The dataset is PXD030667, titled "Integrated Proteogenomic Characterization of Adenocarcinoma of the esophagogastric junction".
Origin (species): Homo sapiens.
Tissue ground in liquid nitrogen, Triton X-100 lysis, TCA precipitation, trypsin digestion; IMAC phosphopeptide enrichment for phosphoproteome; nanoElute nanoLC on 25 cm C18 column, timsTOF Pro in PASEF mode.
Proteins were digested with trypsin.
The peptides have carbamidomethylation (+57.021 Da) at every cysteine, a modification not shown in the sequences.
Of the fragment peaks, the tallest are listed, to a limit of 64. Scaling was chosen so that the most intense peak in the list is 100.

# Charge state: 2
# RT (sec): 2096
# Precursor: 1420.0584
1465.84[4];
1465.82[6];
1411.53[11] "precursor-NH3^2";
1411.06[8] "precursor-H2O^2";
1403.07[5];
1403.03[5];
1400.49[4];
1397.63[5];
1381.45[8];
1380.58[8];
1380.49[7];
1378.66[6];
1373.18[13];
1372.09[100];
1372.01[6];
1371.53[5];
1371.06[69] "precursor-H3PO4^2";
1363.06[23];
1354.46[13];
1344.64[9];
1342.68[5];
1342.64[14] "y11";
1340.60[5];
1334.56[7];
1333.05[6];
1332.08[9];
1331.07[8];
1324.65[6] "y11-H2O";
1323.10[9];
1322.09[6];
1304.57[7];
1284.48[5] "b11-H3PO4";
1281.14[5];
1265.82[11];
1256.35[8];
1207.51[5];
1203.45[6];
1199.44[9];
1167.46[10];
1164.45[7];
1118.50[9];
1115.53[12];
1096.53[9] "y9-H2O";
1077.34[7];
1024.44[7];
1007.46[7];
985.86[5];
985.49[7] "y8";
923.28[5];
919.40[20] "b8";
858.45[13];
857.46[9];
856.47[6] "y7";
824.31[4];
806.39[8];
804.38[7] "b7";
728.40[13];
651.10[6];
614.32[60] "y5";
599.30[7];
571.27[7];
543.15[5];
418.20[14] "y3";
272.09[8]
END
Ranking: {"SQTTTERDS[Phospho]DT[Phospho]DVEEEELPVENR": "80%"}
Measured neutral mass: 2838.102 Da